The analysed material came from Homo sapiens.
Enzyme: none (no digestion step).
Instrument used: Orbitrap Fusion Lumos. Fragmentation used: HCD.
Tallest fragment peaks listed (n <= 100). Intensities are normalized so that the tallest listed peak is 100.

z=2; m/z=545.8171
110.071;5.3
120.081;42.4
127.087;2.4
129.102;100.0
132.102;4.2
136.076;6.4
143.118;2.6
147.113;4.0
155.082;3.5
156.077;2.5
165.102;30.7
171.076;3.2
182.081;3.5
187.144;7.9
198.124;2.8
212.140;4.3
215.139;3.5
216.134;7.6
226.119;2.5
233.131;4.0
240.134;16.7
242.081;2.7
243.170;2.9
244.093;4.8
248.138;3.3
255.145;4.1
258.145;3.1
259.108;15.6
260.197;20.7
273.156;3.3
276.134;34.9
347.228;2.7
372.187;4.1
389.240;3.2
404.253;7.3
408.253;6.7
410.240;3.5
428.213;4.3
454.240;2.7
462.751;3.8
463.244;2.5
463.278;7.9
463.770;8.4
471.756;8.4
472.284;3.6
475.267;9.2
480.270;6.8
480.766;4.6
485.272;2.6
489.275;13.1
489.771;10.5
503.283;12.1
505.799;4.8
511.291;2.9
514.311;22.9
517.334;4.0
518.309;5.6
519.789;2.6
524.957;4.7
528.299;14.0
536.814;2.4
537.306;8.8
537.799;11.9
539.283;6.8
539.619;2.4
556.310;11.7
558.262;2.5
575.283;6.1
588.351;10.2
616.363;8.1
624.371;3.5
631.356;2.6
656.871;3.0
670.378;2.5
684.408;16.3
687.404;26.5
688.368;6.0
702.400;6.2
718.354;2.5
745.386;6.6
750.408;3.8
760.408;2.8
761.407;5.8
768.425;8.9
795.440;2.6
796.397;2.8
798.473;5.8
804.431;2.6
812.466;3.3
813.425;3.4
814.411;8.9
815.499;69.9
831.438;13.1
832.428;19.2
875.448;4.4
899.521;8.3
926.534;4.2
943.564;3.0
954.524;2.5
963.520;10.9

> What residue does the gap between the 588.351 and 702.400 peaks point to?
The observed gap, 114.049, agrees with the residue mass of asparagine (N), 114.043.

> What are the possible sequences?
FQKAINEKL
Assignment confidence: confident, 99%
Alternative assignments: none

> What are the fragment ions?
132.102	y1
260.197	y2
389.240	y3
503.283	y4
616.363	y5
687.404	y6
815.499	y7
408.253	y7 2+
943.564	y8
472.284	y8 2+
276.134	b2
475.267	b4
588.351	b5
702.400	b6
831.438	b7
480.270	b8 2+
243.170	y2-NH3
485.272	y4-H2O
670.378	y6-NH3
798.473	y7-NH3
926.534	y8-NH3
463.278	y8-H2O 2+
463.770	y8-NH3 2+
259.108	b2-NH3
813.425	b7-H2O
814.411	b7-NH3
471.756	b8-NH3 2+
248.138	a2
536.814	precursor-H2O 2+
537.306	precursor-NH3 2+
240.134	int. EK-H2O
244.093	int. NE
258.145	int. EK
372.187	int. NEK
428.213	int. AINE
120.081	imm(F)
Looks chimeric with: KM(ox)AEVIGSKL/2 at m/z 546.31, with y3 347.228, y4 404.253, y5 517.334, b5 575.283, b6 688.368, b8 832.428, y9 963.520